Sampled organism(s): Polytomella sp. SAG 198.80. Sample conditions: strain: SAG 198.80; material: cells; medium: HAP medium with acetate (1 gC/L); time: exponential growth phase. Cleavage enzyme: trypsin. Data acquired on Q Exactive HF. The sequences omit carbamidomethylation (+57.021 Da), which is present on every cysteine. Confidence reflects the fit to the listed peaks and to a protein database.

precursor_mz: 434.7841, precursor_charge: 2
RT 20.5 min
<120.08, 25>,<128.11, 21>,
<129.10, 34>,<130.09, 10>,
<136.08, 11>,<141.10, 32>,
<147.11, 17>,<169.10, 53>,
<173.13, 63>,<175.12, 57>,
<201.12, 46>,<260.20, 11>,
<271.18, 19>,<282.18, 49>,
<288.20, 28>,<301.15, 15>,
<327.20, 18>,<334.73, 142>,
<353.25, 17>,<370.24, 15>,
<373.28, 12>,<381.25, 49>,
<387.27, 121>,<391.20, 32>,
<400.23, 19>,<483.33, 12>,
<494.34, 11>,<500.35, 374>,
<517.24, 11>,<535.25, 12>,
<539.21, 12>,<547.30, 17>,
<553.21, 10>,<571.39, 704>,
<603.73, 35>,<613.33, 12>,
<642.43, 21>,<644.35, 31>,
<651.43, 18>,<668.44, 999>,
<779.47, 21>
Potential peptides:
  VTPAIVIR 0.99
Modifications: none
Intensity explained: 86%
Bond coverage: 6 of 7
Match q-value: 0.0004
Source protein: 60S ribosomal protein L23 (PPAR00522_LOCUS13739, A0A7S0YIV3)
Location: 76-83
Residues the ladder does not order: V1-T2
Marked peaks:
PA-CO internal 141.10
PA internal 169.10
a2 173.13
y1 175.12
b2 201.12
y2-NH3 271.18
PAI internal 282.18
y2 288.20
y6++ 334.73
y3-NH3 370.24
PAIV internal 381.25
y3 387.27
y4-NH3 483.33
PAIVI internal 494.34
y4 500.35
y5 571.39
y6 668.44